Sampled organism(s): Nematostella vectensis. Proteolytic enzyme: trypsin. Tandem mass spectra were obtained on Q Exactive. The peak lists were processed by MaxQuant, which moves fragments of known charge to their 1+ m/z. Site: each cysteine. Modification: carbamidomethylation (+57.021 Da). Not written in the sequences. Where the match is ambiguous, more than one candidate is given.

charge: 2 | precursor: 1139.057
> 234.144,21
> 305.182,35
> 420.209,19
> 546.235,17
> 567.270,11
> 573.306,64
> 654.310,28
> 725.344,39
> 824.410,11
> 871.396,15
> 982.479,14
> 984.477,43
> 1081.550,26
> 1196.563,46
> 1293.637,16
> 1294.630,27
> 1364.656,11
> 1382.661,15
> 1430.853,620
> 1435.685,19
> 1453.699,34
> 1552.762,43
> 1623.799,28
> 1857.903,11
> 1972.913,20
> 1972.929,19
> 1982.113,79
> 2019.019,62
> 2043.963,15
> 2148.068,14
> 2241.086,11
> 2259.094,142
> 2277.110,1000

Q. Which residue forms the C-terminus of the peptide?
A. Lysine, K.

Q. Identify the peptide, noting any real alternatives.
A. EEMRPEVLPDVSAVASFDASK
Confidence: 99%

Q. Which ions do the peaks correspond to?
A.
  234.144 y2
  305.182 y3
  420.209 y4
  546.235 b4
  567.270 y5
  654.310 y6
  725.344 y7
  824.410 y8
  871.396 b7
  982.479 y10
  984.477 b8
  1196.563 b10
  1293.637 y13
  1364.656 b12-H2O
  1382.661 b12
  1435.685 b13-H2O
  1453.699 b13
  1552.762 b14
  1623.799 b15
  1857.903 b17
  1972.929 b18
  2019.019 y19
  2043.963 b19
  2148.068 y20
  2277.110 precursor

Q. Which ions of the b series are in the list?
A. b4, b7, b8, b10, b12, b13, b14, b15, b17, b18 and b19.

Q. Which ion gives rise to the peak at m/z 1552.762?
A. m/z 1552.762 is assigned as b14, that is, the first 14 residues (EEMRPEVLPDVSAV), charge 1+.